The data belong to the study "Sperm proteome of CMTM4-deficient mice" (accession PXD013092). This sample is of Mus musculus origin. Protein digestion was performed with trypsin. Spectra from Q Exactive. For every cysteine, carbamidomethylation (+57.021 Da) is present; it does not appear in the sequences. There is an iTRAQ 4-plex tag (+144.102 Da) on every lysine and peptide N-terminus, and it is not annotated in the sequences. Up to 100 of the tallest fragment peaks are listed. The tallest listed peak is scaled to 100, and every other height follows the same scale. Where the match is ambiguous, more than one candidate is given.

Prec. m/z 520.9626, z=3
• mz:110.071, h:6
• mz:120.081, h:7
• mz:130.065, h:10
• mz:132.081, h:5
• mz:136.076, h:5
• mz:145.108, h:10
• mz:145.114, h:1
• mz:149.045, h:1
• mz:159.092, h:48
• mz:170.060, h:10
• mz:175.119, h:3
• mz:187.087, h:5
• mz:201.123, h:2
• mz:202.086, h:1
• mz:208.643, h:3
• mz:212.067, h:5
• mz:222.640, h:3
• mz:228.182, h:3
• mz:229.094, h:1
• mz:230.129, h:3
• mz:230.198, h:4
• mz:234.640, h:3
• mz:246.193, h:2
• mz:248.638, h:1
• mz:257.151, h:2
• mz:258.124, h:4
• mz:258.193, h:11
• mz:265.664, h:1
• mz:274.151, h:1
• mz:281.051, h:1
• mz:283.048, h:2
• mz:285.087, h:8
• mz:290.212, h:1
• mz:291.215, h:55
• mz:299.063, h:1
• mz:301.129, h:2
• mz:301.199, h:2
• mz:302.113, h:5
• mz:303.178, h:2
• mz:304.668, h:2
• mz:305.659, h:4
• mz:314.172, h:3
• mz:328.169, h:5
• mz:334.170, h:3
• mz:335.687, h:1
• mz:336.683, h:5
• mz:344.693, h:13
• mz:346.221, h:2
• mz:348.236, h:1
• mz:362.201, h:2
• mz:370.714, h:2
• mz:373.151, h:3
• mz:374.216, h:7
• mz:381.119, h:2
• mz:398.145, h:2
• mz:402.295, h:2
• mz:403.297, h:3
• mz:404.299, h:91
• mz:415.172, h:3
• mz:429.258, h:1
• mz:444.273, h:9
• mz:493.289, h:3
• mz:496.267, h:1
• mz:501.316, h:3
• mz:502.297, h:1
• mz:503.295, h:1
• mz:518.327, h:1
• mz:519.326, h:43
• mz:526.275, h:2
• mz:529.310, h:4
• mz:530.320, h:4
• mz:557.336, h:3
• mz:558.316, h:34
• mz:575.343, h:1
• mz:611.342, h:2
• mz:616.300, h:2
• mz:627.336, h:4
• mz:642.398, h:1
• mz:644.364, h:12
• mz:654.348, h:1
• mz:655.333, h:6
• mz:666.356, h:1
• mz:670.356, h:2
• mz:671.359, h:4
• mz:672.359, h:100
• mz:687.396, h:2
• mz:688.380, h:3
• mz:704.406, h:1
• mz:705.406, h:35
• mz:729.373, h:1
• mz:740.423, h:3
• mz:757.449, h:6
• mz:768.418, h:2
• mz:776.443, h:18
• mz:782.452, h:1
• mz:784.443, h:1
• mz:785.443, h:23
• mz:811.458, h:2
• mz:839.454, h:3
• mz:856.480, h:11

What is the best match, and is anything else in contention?
LWNNLAWDLK
Probability correct: 0.99

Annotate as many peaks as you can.
- tag ion, 145.11
- imm W, 159.09
- int(NN), 229.09
- int(AW-CO), 230.13
- a(1), 230.20
- int(AW), 258.12
- b(1), 258.19
- y(1), 291.22
- int(WN), 301.13
- int(WD), 302.11
- y(4)-NH3++, 344.69
- int(AWD), 373.15
- y(2), 404.30
- int(WNN), 415.17
- b(2), 444.27
- y(3)-H2O, 501.32
- y(3), 519.33
- a(3), 530.32
- b(3), 558.32
- a(4), 644.36
- b(4)-H2O, 654.35
- b(4)-NH3, 655.33
- b(4), 672.36
- y(4)-H2O, 687.40
- y(4)-NH3, 688.38
- y(4), 705.41
- a(5), 757.45
- b(5)-NH3, 768.42
- y(5), 776.44
- b(5), 785.44
- b(6)-NH3, 839.45
- b(6), 856.48

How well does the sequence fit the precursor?
m/z calculated: 520.9641. Resulting error: -2.8 ppm.

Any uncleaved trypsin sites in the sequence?
The peptide contains none.

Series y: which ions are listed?
y1, y2, y3, y4 and y5.

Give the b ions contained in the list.
b1, b2, b3, b4, b5 and b6.